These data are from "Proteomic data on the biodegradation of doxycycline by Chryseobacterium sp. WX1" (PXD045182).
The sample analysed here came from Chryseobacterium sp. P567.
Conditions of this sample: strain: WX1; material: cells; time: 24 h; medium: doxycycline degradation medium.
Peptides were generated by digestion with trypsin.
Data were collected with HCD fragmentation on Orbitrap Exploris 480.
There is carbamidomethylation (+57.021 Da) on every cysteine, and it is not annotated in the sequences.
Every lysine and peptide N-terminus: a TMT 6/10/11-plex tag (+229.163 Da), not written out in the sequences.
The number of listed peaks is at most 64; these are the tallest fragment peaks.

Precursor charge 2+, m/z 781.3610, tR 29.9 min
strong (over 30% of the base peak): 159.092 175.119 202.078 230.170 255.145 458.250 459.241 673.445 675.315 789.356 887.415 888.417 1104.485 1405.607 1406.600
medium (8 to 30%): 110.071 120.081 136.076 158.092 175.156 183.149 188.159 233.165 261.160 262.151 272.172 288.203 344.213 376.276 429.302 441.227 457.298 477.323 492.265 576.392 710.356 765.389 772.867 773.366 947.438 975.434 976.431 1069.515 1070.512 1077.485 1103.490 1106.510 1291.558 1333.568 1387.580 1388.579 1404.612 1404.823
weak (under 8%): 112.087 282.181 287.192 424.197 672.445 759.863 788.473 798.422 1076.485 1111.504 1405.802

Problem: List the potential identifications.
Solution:
- GGDTDNWEWPR 0.90

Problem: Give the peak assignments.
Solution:
175.12 y1 +R
272.17 y2 +P
458.25 y3 +W
773.37 y5 +WE
887.42 y6 +N
1103.49 y8 +TD
287.19 b1 +G
344.21 b2 +G
459.24 b3 +D
675.32 b5 +TD
789.36 b6 +N
975.43 b7 +W
1104.49 b8 +E
158.09 y1-NH3
255.15 y2-NH3
441.23 b3-H2O
947.44 a7
1076.49 a8
112.09 Imm-R-NH3
159.09 Imm-W
230.17 whole tag
888.42 y6 isotope
976.43 b7 isotope
1077.49 a8 isotope